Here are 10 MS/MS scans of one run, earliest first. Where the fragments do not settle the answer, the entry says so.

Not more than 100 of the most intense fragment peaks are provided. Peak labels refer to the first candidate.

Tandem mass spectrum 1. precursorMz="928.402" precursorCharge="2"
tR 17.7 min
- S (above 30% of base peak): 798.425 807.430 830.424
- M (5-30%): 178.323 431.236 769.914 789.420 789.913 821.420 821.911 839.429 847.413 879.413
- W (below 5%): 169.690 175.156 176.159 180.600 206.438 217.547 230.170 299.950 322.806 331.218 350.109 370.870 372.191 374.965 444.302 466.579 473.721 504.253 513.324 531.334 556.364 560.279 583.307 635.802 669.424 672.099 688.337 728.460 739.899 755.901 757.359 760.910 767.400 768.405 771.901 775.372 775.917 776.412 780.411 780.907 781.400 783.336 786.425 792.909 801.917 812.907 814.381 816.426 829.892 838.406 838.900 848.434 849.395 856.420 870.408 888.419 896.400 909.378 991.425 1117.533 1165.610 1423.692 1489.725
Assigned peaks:
y_4	431.24
y_5	560.28
y_6	688.34
y_7	775.37
b_1	331.22
b_2	444.30
b_4	767.40
y_7-H2O	757.36
y_9-H3PO4	991.43
b_3-H3PO4	513.32
b_4-H3PO4	669.42
a_3	583.31
precursor-H3PO4++	879.41
precursor-CH4SO++	896.40
whole tag	230.17
Possible sequences:
1. [+229.1629]-TLS[+79.9663]RS[+79.9663]M[+15.9949]SQEAQRG (0.50)
2. [+229.1629]-TLS[+79.9663]RSM[+15.9949]S[+79.9663]QEAQRG (0.35)
Neutral mass: 1854.789 Da

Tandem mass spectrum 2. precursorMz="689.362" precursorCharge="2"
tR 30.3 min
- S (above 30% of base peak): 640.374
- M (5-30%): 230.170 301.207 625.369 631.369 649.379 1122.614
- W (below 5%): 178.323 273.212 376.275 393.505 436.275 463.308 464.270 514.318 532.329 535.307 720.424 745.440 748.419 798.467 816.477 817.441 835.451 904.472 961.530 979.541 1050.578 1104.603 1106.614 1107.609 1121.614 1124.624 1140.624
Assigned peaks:
y_1	376.28
y_2	463.31
b_1	301.21
b_2	464.27
b_3	535.31
b_5	748.42
y_3-H3PO4	532.33
y_5-H3PO4	745.44
y_6-H3PO4	816.48
y_7-H3PO4	979.54
b_6-H3PO4	817.44
b_7-H3PO4	904.47
a_1	273.21
a_2	436.28
a_5	720.42
precursor-H3PO4++	640.37
whole tag	230.17
Possible sequences:
1. [+229.1629]-AYANVS[+79.9663]SK[+229.1629] (0.75)
2. [+229.1629]-AYANVSS[+79.9663]K[+229.1629] (0.20)
Organism: Mus musculus | Neutral mass: 1376.709 Da

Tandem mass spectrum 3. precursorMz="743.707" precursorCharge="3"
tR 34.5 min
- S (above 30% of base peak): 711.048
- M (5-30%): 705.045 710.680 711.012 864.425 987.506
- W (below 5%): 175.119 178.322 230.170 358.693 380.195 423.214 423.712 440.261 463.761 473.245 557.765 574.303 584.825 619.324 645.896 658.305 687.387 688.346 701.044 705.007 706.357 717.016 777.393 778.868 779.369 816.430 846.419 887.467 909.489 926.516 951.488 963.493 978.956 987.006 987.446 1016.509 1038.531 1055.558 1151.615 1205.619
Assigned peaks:
y_1	175.12
b_5	619.32
b_6	706.36
b_7	777.39
b_8	864.43
b_9	963.49
b_11	1205.62
y_4-H3PO4	440.26
y_9-H3PO4	926.52
y_9-H3PO4++	463.76
y_10-H3PO4	1055.56
y_11-H3PO4++	584.83
b_6-H2O	688.35
b_8-H2O	846.42
precursor-H3PO4+++	711.05
whole tag	230.17
Possible sequences:
1. [+229.1629]-GSSSASASVIEGSSVRPVS[+79.9663]R (0.55)
2. [+229.1629]-GSSSASASVIEGS[+79.9663]SVRPVSR (0.20)
3. [+229.1629]-GSSSASASVIEGSS[+79.9663]VRPVSR (0.15)
Organism: Mus musculus | Neutral mass: 2228.099 Da

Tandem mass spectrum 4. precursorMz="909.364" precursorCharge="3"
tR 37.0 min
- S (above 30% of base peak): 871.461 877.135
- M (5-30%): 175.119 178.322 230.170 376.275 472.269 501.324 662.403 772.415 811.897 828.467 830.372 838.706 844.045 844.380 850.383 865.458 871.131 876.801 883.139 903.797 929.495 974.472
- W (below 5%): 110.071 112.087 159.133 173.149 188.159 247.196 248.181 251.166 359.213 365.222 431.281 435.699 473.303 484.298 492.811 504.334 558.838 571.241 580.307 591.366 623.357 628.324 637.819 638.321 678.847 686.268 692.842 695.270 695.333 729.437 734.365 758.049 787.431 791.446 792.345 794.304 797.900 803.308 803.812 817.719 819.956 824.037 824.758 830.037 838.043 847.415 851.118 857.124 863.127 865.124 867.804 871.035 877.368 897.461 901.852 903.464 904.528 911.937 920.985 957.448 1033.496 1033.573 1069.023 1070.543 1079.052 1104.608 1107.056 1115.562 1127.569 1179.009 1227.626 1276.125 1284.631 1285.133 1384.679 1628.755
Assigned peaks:
y_1	175.12
y_4	501.32
y_4++	251.17
y_6	729.44
y_6++	365.22
y_8++	472.27
y_10++	580.31
y_11++	637.82
y_12++	695.33
b_1	359.21
y_4-NH3	484.30
b_5-H3PO4++	435.70
immonium H	110.07
immonium R-NH3	112.09
whole tag	230.17
y_11++ 13C	638.32
Possible sequences:
1. [+229.1629]-EHRC[+45.9877]S[+79.9663]SS[+79.9663]DDDTDVDVEGLRR (0.50)
2. [+229.1629]-EHRC[+45.9877]S[+79.9663]S[+79.9663]SDDDTDVDVEGLRR (0.35)
3. [+229.1629]-EHRC[+45.9877]SS[+79.9663]S[+79.9663]DDDTDVDVEGLRR (0.05)
Organism: Mus musculus | Neutral mass: 2725.070 Da

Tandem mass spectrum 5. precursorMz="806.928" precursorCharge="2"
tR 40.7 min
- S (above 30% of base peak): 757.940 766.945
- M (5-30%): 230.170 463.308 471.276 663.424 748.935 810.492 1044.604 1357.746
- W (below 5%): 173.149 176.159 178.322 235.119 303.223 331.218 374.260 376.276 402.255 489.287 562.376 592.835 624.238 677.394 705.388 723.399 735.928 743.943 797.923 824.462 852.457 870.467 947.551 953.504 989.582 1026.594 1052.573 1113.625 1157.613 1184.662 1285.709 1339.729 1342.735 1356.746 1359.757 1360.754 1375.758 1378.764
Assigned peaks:
y_1	376.28
y_2	463.31
y_3	562.38
y_4	663.42
y_5	810.49
y_6	947.55
y_7	1044.60
b_1	331.22
b_2	402.26
y_7-H2O	1026.59
y_8-H3PO4	1113.63
y_9-H3PO4	1184.66
y_9-H3PO4++	592.84
b_3-H3PO4	471.28
b_5-H3PO4	705.39
b_6-H3PO4	852.46
b_7-H3PO4	953.50
b_8-H3PO4	1052.57
a_1	303.22
a_2	374.26
precursor-H3PO4++	757.94
precursor-H2O++	797.92
int PH	235.12
whole tag	230.17
Possible sequences:
1. [+229.1629]-TAS[+79.9663]PHFTVSK[+229.1629] (0.99)
Organism: Mus musculus | Neutral mass: 1611.841 Da

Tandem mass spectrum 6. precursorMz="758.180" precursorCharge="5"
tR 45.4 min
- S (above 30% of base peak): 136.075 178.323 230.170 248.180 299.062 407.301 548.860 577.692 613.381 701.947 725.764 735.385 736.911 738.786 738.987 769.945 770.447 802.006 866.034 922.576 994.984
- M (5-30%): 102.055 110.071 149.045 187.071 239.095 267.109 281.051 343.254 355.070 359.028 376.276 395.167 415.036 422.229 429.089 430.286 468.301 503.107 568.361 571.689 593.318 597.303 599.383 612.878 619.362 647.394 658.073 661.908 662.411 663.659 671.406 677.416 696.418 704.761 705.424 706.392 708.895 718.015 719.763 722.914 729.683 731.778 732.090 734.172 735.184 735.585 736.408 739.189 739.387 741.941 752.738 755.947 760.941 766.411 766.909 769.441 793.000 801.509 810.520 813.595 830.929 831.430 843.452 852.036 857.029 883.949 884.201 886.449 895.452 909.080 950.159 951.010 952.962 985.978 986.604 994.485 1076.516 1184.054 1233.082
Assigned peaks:
y_3	619.36
y_4	706.39
y_5	843.45
y_5++	422.23
y_8++	708.90
y_9++	766.41
y_10++	830.93
y_11++	895.45
y_11+++	597.30
y_12++	952.96
b_1	343.25
b_3	813.60
b_3++	407.30
b_6++	548.86
b_7++	613.38
b_8++	661.91
b_9++	705.42
b_10++	769.95
y_11-H2O++	886.45
y_13-H2O++	994.49
y_13-NH3++	994.98
b_9-H2O++	696.42
b_10-H2O++	760.94
immonium E	102.06
immonium H	110.07
immonium Y	136.08
whole tag	230.17
b_8++ 13C	662.41
y_9++ 13C	766.91
b_10++ 13C	770.45
y_10++ 13C	831.43
Possible sequences:
1. [+229.1629]-LLK[+229.1629]PGEEPSEY[+79.9663]TDEEDTK[+229.1629]DHSK[+229.1629]QD (0.80)
2. [+229.1629]-LLK[+229.1629]PGEEPSEYT[+79.9663]DEEDTK[+229.1629]DHSK[+229.1629]QD (0.15)
Organism: Mus musculus | Neutral mass: 3785.864 Da

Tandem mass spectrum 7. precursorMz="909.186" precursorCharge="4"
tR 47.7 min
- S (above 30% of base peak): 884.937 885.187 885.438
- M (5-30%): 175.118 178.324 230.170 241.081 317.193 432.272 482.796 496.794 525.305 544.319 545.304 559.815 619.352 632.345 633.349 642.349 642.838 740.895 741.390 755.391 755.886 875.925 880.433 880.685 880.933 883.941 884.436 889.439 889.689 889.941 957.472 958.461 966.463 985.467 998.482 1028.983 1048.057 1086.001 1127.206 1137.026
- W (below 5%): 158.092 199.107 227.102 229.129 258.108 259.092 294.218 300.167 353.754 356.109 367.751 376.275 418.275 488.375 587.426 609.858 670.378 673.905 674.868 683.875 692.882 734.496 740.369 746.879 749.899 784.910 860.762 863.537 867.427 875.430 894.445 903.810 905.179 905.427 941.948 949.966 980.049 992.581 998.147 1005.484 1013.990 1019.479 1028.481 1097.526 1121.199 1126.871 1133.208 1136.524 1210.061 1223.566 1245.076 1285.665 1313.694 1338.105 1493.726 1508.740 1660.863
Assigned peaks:
y_1	175.12
y_3	317.19
y_5	544.32
y_10	957.47
y_13++	642.35
y_15++	755.39
y_17++	883.94
y_20++	1028.48
b_1	587.43
b_1++	294.22
b_2	734.50
b_2++	367.75
b_3	863.54
b_3++	432.27
b_4	992.58
b_4++	496.79
b_5++	525.31
y_1-NH3	158.09
y_2-NH3	229.13
y_3-NH3	300.17
y_15-NH3++	746.88
y_17-NH3++	875.43
y_20-H2O++	1019.48
b_6-H3PO4++	559.82
b_7-H3PO4++	633.35
b_8-H3PO4++	683.88
b_9-H3PO4++	740.90
b_12-H3PO4++	885.44
b_14-H3PO4++	1013.99
whole tag	230.17
b_9-H3PO4++ 13C	741.39
y_17-NH3++ 13C	875.93
Possible sequences:
1. [+229.1629]-K[+229.1629]FEEGS[+79.9663]FTNSSDQEPEGLRPSGGDVQAAR (0.90)
Organism: Mus musculus | Neutral mass: 3632.715 Da

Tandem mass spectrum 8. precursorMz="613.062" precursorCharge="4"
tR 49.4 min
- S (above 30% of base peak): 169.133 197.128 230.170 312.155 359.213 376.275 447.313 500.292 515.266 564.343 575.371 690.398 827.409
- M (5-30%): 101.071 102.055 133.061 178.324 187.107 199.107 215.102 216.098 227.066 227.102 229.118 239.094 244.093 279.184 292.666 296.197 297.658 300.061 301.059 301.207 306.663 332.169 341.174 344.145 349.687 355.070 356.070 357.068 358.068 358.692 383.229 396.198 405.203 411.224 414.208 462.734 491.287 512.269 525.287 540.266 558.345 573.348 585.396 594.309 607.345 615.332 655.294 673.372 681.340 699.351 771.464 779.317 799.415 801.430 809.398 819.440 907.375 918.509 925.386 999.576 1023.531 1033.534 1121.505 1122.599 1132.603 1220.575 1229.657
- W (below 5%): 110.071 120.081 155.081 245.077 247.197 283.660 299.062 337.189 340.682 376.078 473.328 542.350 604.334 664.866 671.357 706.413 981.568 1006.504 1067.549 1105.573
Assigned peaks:
y_1	376.28
y_2	447.31
y_3	575.37
y_4	690.40
y_5	819.44
y_6	918.51
y_7	1033.53
y_8	1132.60
y_9	1229.66
y_9++	615.33
y_10++	664.87
b_1	359.21
b_6	925.39
b_8	1121.51
b_9	1220.58
y_3-NH3	558.35
y_4-NH3	673.37
y_4-NH3++	337.19
y_5-H2O	801.43
b_3-H3PO4	525.29
b_5-H3PO4	699.35
b_5-H2O	779.32
b_6-H3PO4	827.41
b_6-H2O	907.38
b_8-H3PO4	1023.53
b_9-H3PO4	1122.60
int PVV	296.20
int PVD	312.16
int DVE	344.15
int VPVD	411.22
int PVDVE	540.27
int PVVPVD	607.35
int PVDVED	655.29
immonium Q	101.07
immonium E	102.06
whole tag	230.17
Possible sequences:
1. [+229.1629]-EPS[+79.9663]SSQPVVPVDVEDQAK[+229.1629] (0.75)
2. [+229.1629]-EPSS[+79.9663]SQPVVPVDVEDQAK[+229.1629] (0.25)
Organism: Mus musculus | Neutral mass: 2448.219 Da

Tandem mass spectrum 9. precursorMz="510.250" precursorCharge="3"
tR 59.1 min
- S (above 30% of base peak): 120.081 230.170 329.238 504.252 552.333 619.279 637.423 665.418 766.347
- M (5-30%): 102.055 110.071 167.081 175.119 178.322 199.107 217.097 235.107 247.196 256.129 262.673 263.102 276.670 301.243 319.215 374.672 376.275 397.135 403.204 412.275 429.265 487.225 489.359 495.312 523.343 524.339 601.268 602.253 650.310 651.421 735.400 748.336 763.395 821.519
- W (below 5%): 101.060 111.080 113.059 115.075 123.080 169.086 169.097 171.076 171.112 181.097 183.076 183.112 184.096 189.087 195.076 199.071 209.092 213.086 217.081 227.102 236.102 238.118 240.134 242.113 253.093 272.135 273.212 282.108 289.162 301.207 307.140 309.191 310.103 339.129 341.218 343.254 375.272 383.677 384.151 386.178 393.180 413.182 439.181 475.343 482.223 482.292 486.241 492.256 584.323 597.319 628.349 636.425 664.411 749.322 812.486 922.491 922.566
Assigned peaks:
y_1	175.12
y_2	289.16
y_3	403.20
y_4	504.25
y_5	619.28
y_6	766.35
y_6++	383.68
b_1	329.24
b_4	650.31
b_5	763.40
y_2-NH3	272.14
y_3-NH3	386.18
y_4-H2O	486.24
y_4-NH3	487.23
y_5-H2O	601.27
y_5-NH3	602.25
y_6-H2O	748.34
y_6-NH3	749.32
y_6-H2O++	374.67
b_3-H3PO4	495.31
b_4-H3PO4	552.33
b_5-H3PO4	665.42
b_6-H3PO4	812.49
a_1	301.24
a_5	735.40
int GL	171.11
int DT-CO	189.09
int DT-H2O	199.07
int DT	217.08
int FD-CO	235.11
int FD	263.10
immonium F	120.08
whole tag	230.17
Possible sequences:
1. [+229.1629]-VPS[+79.9663]GLFDTNNR (0.99)
Organism: Mus musculus | Neutral mass: 1527.728 Da

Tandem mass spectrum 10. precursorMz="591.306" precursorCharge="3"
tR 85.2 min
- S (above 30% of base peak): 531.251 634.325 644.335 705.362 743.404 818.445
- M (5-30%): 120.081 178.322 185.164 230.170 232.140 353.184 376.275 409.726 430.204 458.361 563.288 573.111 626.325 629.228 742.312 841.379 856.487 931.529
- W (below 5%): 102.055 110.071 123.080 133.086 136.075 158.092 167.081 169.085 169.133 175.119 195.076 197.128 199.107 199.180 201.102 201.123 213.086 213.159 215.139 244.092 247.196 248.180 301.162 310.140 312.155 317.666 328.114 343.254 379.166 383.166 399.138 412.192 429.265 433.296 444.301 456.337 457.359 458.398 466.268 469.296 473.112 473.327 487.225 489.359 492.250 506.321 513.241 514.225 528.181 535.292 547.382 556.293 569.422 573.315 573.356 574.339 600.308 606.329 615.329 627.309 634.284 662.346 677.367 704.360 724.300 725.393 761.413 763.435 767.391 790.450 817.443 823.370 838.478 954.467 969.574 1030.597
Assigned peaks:
y_1	175.12
y_2	232.14
y_3	399.14
y_4	528.18
y_5	629.23
y_6	742.31
y_7	841.38
y_8	954.47
b_1	379.17
b_2	492.25
b_3	563.29
b_4	634.33
b_5	705.36
b_6	818.45
b_7	931.53
b_8	1030.60
y_1-NH3	158.09
y_3-H3PO4	301.16
y_4-H3PO4	430.20
y_5-H3PO4	531.25
y_6-H3PO4	644.34
y_6-H2O	724.30
y_7-H3PO4	743.40
y_7-H2O	823.37
y_7-H2O++	412.19
y_8-H3PO4	856.49
y_9-H3PO4	969.57
a_3	535.29
a_4	606.33
a_5	677.37
a_6	790.45
int IV-CO	185.16
int LT-H2O	197.13
int IV	213.16
int LT	215.14
immonium E	102.06
whole tag	230.17
Possible sequences:
1. [+229.1629]-C[+45.9877]LAAALIVLTES[+79.9663]GR (0.99)
Organism: Mus musculus | Neutral mass: 1770.896 Da

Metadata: Biological source: Mus musculus. Recorded for this sample: strain: C57BL/6J; material: quadriceps muscle; extract: TiO2 phosphopeptide enrichment (acetyl-lysine flow-through); sex: female; mixed groups: young, aged, aged + Corylin, pooled reference. Digestion was done with trypsin. Instrument = Orbitrap Fusion Lumos.